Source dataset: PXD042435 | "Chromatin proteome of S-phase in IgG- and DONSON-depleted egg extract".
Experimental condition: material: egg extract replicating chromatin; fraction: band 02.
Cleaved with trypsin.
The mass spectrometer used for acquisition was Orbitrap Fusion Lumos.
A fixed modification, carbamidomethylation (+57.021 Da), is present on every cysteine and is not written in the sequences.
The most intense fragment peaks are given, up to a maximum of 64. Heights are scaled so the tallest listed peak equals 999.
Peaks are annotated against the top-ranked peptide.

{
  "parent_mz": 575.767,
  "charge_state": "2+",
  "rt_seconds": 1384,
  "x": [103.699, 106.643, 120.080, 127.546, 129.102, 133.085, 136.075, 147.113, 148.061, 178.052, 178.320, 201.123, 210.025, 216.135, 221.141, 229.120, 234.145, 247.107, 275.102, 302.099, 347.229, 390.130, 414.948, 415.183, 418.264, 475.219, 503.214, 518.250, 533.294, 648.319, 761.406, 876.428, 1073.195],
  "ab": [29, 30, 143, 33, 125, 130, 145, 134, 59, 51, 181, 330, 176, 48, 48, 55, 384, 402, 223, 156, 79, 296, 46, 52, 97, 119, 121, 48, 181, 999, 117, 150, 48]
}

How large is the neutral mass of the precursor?
Multiplying (m/z − 1.00728) by 2 gives a neutral mass of 1149.519 Da.

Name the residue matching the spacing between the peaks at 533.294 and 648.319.
A difference of 115.025 is observed; it matches aspartate (D), residue mass 115.027.

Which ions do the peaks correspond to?
147.113 = y1 +K | 234.145 = y2 +S | 347.229 = y3 +L | 418.264 = y4 +A | 533.294 = y5 +D | 648.319 = y6 +D | 761.406 = y7 +I | 876.428 = y8 +D | 275.102 = b2 +(-17.03)-QY | 390.130 = b3 +D | 503.214 = b4 +I | 129.102 = y1-18 | 216.135 = y2-18 | 247.107 = a2 | 475.219 = a4 | 201.123 = int(LS) | 229.120 = int(DI) | 302.099 = int(DDA) | 415.183 = int(IDDA) | 136.075 = Y immonium

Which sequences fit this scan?
(-17.03)-QYDIDDALSK - 99%